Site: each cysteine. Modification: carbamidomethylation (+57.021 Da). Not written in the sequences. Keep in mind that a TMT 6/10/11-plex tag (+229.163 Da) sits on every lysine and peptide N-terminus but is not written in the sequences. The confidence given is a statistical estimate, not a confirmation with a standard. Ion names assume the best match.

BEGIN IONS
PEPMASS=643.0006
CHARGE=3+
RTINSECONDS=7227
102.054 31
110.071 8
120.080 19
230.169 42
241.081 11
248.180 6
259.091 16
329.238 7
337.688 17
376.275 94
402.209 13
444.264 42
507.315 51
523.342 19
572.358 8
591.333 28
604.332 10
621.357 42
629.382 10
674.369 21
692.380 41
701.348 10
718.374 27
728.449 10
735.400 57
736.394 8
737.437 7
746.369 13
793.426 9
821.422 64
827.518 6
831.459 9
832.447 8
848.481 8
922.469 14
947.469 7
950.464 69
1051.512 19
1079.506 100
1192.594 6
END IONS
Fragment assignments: 1079.506 -> b(7); 376.275 -> y(1); 950.464 -> b(6); 821.422 -> b(5); 735.400 -> y(4); 507.315 -> y(2); 444.264 -> b(2); 230.169 -> intact tag; 621.357 -> y(3); 692.380 -> b(4); 102.054 -> E immonium; 591.333 -> b(3); 718.374 -> y(4)-NH3; 674.369 -> b(4)-H2O; 120.080 -> F immonium; 1051.512 -> a(7); 259.091 -> int EE; 922.469 -> a(6); 241.081 -> int EE-H2O; 604.332 -> y(3)-NH3; 831.459 -> y(5)-NH3; 793.426 -> a(5); 848.481 -> y(5); 329.238 -> b(1); 1192.594 -> b(8)
Candidate peptides: {"VDFTEEEINNMK": "99%"}
Modifications: only the fixed ones | Monoisotopic mass: 1925.9810 Da | Share of listed intensity explained: 85% | Bonds covered: 11 of 11 | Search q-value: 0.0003 | Source protein: IQ motif containing GTPase activating protein 1 (IQGAP1, A0ABI7Y4J9) | Residues: 175-186 | Species: Felis catus | Precursor neutral mass: 1925.980 Da | Residues the ladder does not order: none

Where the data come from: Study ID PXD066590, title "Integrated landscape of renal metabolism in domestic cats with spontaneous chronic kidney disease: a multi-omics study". The origin of the sample is Felis catus. Experimental condition: material: kidney cortex. Digestion: trypsin. Note that the instrument was Orbitrap Fusion Lumos.